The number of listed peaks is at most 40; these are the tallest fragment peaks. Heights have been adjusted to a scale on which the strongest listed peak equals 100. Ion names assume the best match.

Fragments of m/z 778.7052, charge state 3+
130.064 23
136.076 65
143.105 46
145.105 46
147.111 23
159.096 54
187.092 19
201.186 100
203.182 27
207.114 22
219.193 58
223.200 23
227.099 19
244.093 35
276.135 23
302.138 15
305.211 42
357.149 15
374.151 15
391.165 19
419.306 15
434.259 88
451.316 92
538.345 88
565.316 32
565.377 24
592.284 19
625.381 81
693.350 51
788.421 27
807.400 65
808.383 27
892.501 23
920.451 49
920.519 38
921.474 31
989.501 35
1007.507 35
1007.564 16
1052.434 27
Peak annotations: 451.316 [y1] | 538.345 [y2] | 625.381 [y3] | 434.259 [b1] | 693.350 [b3] | 807.400 [b4] | 1007.507 [b6] | 989.501 [b6-H2O] | 136.076 [imm(Y)] | 305.211 [intact tag]
Proposed peptides:
1. (itraq8)-EMQNLSFQDC(mmts)YSSK(itraq8) (almost certain, 99%)
Theoretical neutral mass: 2333.0951 Da
Precursor error: -0.6 ppm
Explained intensity: 41%
Bond coverage: 7 of 13
Protein match: Enoyl-CoA hydratase, mitochondrial (ECHS1, P30084)
Residues: 102-115

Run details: organism=Homo sapiens. Experimental condition: strain: Calu-3; material: cells. Enzymatic digestion was performed using trypsin. Acquisition was done on TripleTOF 5600.